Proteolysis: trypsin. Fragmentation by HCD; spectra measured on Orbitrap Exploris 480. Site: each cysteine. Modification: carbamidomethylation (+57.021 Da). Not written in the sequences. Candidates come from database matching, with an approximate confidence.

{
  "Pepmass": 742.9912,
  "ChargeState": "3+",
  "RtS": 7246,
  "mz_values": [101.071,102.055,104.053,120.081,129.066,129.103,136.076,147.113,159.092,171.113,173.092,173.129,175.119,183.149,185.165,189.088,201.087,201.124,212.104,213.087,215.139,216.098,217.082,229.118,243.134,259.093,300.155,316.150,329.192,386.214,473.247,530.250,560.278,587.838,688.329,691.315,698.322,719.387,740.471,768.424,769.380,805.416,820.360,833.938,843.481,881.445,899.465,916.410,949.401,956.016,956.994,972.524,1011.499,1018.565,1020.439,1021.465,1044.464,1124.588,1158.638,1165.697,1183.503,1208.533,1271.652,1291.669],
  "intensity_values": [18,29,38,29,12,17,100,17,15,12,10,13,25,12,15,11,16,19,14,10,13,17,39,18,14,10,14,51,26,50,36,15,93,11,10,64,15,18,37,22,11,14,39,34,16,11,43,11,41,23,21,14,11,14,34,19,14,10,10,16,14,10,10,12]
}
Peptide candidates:
- ADLETWAEQYAEEMSSGPGR [0.99]
Mods: none
Calculated monoisotopic mass: 2225.9535 Da
Share of listed intensity explained: 54%
Backbone bonds with an ion: 13 of 19
Stretches of unproven order: A1-L3, E4-T5, W6-E8, P18-G19
Peak labels: 175.119 = y1 +R; 329.192 = y3 +PG; 386.214 = y4 +G; 473.247 = y5 +S; 560.278 = y6 +S; 691.315 = y7 +M; 820.360 = y8 +E; 949.401 = y9 +E; 1020.439 = y10 +A; 1183.503 = y11 +Y; 300.155 = b3 +ADL; 530.250 = b5 +ET; 916.410 = b8 +WAE; 1044.464 = b9 +Q; 173.092 = AE-CO internal; 201.087 = AE internal; 201.124 = DL-CO internal; 212.104 = GPG internal; 215.139 = LE-CO internal; 229.118 = DL internal; 243.134 = LE internal; 259.093 = EE internal; 101.071 = imm Q; 102.055 = imm E; 104.053 = imm M; 136.076 = imm Y; 159.092 = imm W